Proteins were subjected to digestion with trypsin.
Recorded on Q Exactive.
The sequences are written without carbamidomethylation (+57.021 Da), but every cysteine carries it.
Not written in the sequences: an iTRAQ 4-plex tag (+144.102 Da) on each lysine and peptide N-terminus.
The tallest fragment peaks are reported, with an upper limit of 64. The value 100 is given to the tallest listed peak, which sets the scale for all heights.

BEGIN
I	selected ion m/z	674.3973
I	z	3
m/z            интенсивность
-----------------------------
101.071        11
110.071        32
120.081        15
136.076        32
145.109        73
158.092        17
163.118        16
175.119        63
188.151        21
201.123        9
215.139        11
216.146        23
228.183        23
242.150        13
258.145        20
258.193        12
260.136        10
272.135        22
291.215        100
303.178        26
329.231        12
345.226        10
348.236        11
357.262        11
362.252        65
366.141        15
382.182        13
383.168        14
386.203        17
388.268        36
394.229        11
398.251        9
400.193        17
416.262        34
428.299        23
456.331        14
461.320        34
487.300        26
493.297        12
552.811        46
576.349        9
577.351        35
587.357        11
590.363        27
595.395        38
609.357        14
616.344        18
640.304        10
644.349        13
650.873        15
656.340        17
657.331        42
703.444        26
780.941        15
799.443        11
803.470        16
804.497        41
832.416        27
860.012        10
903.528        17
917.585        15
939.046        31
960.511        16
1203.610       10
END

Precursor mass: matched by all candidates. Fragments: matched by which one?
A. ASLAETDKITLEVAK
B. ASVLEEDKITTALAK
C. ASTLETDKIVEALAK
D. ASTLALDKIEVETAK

Chosen: A (ASLAETDKITLEVAK). Series b and y, matched ions: 20 for A, 6 for B, 6 for C and 6 for D.

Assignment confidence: near certain, 99%
Fragment ions: 291.215 y1 | 362.252 y2 | 461.320 y3 | 590.363 y4 | 703.444 y5 | 804.497 y6 | 917.585 y7 | 595.395 y8²⁺ | 803.470 y12²⁺ | 860.012 y13²⁺ | 903.528 y14²⁺ | 216.146 b1 | 303.178 b2 | 416.262 b3 | 487.300 b4 | 616.344 b5 | 832.416 b7 | 552.811 b8²⁺ | 609.357 b9²⁺ | 780.941 b12²⁺ | 345.226 y2-NH3 | 398.251 b3-H2O | 650.873 b10-H2O²⁺ | 188.151 a1 | 388.268 a3 | 201.123 int. SL | 215.139 int. IT | 145.109 tag ion